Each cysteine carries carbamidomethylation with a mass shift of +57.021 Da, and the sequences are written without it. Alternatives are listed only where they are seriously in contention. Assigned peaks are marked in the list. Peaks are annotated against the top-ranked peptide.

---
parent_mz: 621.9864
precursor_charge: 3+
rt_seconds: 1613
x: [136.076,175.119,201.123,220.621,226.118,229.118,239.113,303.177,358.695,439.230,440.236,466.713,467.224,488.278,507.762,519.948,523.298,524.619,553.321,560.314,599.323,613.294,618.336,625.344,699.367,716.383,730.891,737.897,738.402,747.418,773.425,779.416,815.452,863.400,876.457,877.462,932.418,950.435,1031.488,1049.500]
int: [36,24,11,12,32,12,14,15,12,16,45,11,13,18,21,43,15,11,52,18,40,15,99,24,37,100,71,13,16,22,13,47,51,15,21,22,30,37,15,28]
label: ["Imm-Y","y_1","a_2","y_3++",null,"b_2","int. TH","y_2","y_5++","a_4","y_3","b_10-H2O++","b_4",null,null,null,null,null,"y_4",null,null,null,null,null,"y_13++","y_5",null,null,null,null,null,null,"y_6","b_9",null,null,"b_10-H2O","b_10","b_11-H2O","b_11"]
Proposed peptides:
1) VETHPNGGASVVYLHQR - secure
Error: -0.7 ppm
Share of listed intensity explained: 51%
Order not fixed by the main ion series: V1-E2, T3-H4, P5-A9

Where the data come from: Protein digestion was performed with trypsin. Acquisition instrument: Orbitrap Fusion.